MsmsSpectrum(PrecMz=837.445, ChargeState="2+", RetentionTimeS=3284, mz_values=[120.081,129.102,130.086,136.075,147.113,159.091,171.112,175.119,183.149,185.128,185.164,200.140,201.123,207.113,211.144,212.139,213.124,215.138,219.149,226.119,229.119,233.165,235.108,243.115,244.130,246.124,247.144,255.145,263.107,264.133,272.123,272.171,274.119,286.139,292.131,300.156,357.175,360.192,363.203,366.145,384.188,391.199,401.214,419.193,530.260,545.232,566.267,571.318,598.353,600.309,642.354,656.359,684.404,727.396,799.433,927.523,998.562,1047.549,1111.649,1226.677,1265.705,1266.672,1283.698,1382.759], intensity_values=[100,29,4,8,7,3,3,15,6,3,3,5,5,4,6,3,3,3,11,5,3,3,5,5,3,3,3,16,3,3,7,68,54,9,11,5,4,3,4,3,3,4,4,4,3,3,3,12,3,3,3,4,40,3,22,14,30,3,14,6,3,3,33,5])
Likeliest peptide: GSFVGDIAKDLGLEPR
ID confidence: almost certain
Other contenders: none in contention
Mods: none
Molecular formula: C74H120N20O24
Matched intensity: 81%
Bond coverage: 12 of 15
Observed mass: 1672.875 Da
Peak identities:
  175.119 y1
  272.171 y2
  401.214 y3
  571.318 y5
  684.404 y6
  799.433 y7
  927.523 y8
  998.562 y9
  1111.649 y10
  1226.677 y11
  1283.698 y12
  642.354 y12^2
  1382.759 y13
  292.131 b3
  391.199 b4
  255.145 y2-NH3
  384.188 y3-NH3
  1266.672 y12-NH3
  274.119 b3-H2O
  545.232 b6-H2O
  264.133 a3
  363.203 a4
  171.112 internal LG
  185.128 internal IA
  200.140 internal AK
  201.123 internal DI-CO
  207.113 internal SF-CO
  219.149 internal FV-CO
  229.119 internal DI
  235.108 internal SF
  244.130 internal KD
  247.144 internal FV
  272.123 internal VGD
  286.139 internal GDI
  300.156 internal DIA
  357.175 internal GDIA
  419.193 internal FVGD
  120.081 imm. F

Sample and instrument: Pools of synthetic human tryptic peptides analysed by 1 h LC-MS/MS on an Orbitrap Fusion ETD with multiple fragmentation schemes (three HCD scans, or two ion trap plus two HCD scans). Sample conditions: run type: standard. How were the ions fragmented? By HCD. Source: synthetic peptides.